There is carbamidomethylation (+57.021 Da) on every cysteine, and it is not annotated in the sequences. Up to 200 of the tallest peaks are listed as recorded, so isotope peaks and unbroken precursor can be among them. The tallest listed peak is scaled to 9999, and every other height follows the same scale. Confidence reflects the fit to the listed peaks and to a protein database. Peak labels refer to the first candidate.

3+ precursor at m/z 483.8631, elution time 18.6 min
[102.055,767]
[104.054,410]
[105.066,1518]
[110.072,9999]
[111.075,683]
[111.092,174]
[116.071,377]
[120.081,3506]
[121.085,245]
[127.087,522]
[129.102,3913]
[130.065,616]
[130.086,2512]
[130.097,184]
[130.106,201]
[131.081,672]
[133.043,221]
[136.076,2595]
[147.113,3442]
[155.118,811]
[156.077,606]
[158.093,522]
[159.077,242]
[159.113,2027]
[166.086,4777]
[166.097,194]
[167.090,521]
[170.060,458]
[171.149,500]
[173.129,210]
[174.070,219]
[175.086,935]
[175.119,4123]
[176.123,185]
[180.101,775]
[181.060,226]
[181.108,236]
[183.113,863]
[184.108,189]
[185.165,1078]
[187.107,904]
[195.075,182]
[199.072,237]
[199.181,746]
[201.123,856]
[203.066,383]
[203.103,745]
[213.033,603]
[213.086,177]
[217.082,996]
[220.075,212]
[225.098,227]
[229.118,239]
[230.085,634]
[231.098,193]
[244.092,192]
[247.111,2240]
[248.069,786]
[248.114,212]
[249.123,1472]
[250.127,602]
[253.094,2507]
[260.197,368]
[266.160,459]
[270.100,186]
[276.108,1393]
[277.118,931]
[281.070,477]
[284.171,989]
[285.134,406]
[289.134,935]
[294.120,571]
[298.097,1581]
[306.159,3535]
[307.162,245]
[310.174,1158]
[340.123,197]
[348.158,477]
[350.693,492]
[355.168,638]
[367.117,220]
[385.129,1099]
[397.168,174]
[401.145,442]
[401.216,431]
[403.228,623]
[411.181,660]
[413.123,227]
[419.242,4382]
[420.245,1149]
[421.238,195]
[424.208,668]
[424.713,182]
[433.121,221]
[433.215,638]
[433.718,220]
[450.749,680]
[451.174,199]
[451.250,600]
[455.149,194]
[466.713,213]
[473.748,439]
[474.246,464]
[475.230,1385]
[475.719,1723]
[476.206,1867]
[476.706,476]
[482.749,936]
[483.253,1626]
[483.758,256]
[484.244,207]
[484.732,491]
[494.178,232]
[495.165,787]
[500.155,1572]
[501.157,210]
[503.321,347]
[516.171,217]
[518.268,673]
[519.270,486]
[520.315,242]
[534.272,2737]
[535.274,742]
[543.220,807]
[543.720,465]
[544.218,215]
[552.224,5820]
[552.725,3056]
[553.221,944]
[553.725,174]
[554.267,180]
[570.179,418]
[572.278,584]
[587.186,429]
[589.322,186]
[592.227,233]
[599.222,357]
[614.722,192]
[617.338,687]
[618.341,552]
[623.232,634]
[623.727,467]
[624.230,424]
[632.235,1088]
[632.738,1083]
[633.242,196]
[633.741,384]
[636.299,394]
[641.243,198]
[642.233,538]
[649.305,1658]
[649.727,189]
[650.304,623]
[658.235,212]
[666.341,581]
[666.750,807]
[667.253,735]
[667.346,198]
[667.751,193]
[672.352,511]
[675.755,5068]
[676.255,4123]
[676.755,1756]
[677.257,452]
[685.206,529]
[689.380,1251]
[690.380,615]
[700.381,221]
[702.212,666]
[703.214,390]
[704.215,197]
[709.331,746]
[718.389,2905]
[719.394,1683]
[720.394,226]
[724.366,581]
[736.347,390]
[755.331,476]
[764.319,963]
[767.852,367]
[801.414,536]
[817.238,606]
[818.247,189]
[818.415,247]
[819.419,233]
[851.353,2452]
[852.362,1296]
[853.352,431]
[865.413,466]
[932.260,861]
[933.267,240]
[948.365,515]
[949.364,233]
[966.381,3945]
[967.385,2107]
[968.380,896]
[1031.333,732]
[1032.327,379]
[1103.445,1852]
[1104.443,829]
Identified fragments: 175.12 [y1]; 306.16 [y2]; 419.24 [y3]; 534.27 [y4]; 764.32 [y6]; 851.35 [y7]; 966.38 [y8]; 1103.45 [y9]; 552.22 [y9++]; 632.24 [y10++]; 675.76 [y11++]; 187.11 [b2]; 599.22 [b5]; 401.15 [b7++]; 1031.33 [b9]; 516.17 [b9++]; 158.09 [y1-NH3]; 289.13 [y2-NH3]; 948.37 [y8-H2O]; 543.22 [y9-H2O++]; 623.23 [y10-H2O++]; 666.75 [y11-H2O++]; 159.11 [a2]; 201.12 [int(DI-CO)]; 203.07 [int(DS)]; 220.08 [int(SC-CO)]; 225.10 [int(HD-CO)]; 229.12 [int(DI)]; 248.07 [int(SC)]; 253.09 [int(HD)]; 270.10 [int(CH-CO)]; 298.10 [int(CH)]; 340.12 [int(HDS)]; 367.12 [int(SCH-H2O)]; 385.13 [int(SCH)]; 413.12 [int(CHD)]; 433.12 [int(DSDD)]; 455.15 [int(HDSD)]; 500.16 [int(SCHD)]; 104.05 [imm. M]; 110.07 [imm. H]; 133.04 [imm. C(cam)]; 111.08 [imm. H M+1]; 176.12 [y1 M+1]; 307.16 [y2 M+1]; 420.25 [y3 M+1]; 501.16 [int(SCHD) M+1]; 535.27 [y4 M+1]; 543.72 [y9-H2O++ M+1]; 544.22 [y9-H2O++ M+2]; 552.73 [y9++ M+1]; 632.74 [y10++ M+1]; 633.24 [y10++ M+2]; 667.25 [y11-H2O++ M+1]; 667.75 [y11-H2O++ M+2]; 676.26 [y11++ M+1]; 676.76 [y11++ M+2]; 677.26 [y11++ M+3]; 852.36 [y7 M+1]; 949.36 [y8-H2O M+1]; 967.39 [y8 M+1]; 1104.44 [y9 M+1]
Top hit: VSCHDSDDDIMR (99%)
Mods: only the fixed ones; Calculated monoisotopic mass: 1448.5660 Da; Precursor error: +1.0 ppm; Intensity explained: 47%; Bond coverage: 11 of 11

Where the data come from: Organism(s): Homo sapiens. Experimental condition: strain: LoVo. The proteins underwent trypsin digestion. Fragmentation method: HCD.